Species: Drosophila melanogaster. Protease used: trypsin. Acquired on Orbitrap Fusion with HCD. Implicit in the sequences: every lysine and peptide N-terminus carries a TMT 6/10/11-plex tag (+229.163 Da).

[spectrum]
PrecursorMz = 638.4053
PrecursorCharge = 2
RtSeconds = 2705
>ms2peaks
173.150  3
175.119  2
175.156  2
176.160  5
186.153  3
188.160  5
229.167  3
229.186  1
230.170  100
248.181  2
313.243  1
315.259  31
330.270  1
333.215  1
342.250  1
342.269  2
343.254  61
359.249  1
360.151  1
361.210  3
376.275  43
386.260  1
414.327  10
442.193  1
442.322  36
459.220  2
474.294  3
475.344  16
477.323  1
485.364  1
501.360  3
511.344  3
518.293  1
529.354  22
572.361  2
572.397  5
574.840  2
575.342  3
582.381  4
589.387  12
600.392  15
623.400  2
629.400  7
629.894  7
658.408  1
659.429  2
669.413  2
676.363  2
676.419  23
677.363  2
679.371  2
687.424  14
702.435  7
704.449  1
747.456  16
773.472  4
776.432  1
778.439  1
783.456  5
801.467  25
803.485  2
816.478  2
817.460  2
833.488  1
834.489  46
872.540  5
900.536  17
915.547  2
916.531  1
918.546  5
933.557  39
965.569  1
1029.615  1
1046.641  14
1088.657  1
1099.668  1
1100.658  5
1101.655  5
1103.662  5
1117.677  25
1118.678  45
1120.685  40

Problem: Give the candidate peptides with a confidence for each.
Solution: LVSASNVK
Estimated confidence: 99%
Competing matches: none

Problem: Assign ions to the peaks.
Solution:
| m/z | ion |
|---|---|
| 376.275 | y(1) |
| 475.344 | y(2) |
| 589.387 | y(3) |
| 676.419 | y(4) |
| 747.456 | y(5) |
| 834.489 | y(6) |
| 933.557 | y(7) |
| 343.254 | b(1) |
| 442.322 | b(2) |
| 529.354 | b(3) |
| 600.392 | b(4) |
| 687.424 | b(5) |
| 801.467 | b(6) |
| 900.536 | b(7) |
| 359.249 | y(1)-NH3 |
| 572.361 | y(3)-NH3 |
| 658.408 | y(4)-H2O |
| 816.478 | y(6)-H2O |
| 817.460 | y(6)-NH3 |
| 915.547 | y(7)-H2O |
| 916.531 | y(7)-NH3 |
| 511.344 | b(3)-H2O |
| 582.381 | b(4)-H2O |
| 669.413 | b(5)-H2O |
| 783.456 | b(6)-H2O |
| 315.259 | a(1) |
| 414.327 | a(2) |
| 501.360 | a(3) |
| 572.397 | a(4) |
| 659.429 | a(5) |
| 773.472 | a(6) |
| 872.540 | a(7) |
| 629.400 | parent-H2O^2 |
| 629.894 | parent-NH3^2 |
| 360.151 | SASN internal |
| 230.170 | tag ion |

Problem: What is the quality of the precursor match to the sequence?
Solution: theoretical_mz=638.4055; error=-0.3 ppm.

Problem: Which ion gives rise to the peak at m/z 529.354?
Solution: m/z 529.354 represents b(3), namely the first 3 residues (LVS), charge 1+.

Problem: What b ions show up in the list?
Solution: b1, b2, b3, b4, b5, b6 and b7.

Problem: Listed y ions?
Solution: y1, y2, y3, y4, y5, y6 and y7.